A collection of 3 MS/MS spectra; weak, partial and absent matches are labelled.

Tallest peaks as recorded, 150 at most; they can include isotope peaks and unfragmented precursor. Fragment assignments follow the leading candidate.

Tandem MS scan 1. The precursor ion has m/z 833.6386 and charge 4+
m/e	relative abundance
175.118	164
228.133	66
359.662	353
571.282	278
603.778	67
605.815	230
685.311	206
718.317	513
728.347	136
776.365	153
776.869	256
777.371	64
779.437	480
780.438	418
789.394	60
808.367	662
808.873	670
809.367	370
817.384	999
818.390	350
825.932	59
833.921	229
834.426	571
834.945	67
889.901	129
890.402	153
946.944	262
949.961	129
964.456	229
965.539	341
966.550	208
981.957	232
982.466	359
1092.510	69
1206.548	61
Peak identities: 808.367: y14^2, 889.901: y15^2, 981.957: y17^2, 982.466: y25^3, 571.282: b5, 718.317: b6, 359.662: b6^2, 817.384: b7, 964.456: b8, 1092.510: b9, 1206.548: b10, 603.778: b10^2, 685.311: b11^2, 789.394: a7, 808.873: y14^2 13C, 818.390: b7 13C, 890.402: y15^2 13C
What it could be:
* DRDIAM(ox)VFQNYALYPHMSVHDNM(diox)GFALK (confidence 20%)
* DRDIAM(ox)VFQNYALYPHM(diox)SVHDNMGFALK (confidence 15%)

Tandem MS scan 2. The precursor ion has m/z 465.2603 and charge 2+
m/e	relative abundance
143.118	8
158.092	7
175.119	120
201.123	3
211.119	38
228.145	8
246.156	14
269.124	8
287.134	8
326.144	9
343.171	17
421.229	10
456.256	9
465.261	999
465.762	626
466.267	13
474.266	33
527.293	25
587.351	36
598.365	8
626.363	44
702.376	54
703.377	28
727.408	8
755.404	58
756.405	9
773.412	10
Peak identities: 175.119: y1, 474.266: y4, 587.351: y5, 702.376: y6, 228.145: b2, 343.171: b3, 456.256: b4, 527.293: b5, 626.363: b6, 755.404: b7, 158.092: y1-NH3, 287.134: y2-NH3, 421.229: y7-NH3^2, 211.119: b2-NH3, 326.144: b3-NH3, 598.365: a6, 727.408: a7, 465.261: precursor^2, 465.762: precursor^2 13C, 466.267: precursor^2 13C2, 703.377: y6 13C, 756.405: b7 13C
What it could be:
* ARDIAVER (confidence 90%)

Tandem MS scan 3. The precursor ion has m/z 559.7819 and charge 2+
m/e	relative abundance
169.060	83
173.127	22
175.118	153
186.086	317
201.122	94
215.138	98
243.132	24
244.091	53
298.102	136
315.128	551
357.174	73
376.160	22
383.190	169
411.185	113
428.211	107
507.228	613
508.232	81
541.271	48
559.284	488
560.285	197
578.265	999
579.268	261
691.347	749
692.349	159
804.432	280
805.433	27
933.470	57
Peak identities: 175.118: y1, 507.228: y4, 578.265: y5, 691.347: y6, 804.432: y7, 933.470: y8, 186.086: b2, 315.128: b3, 428.211: b4, 376.160: y2-NH3, 169.060: b2-NH3, 298.102: b3-NH3, 411.185: b4-NH3, 215.138: int. EL-CO, 243.132: int. EL, 244.091: int. NE, 357.174: int. NEL, 508.232: y4 13C, 579.268: y5 13C, 692.349: y6 13C, 805.433: y7 13C
What it could be:
* ANELLAGGW(diox)R (confidence 85%)

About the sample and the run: Digestion was done with trypsin. The measurements were made on Q Exactive.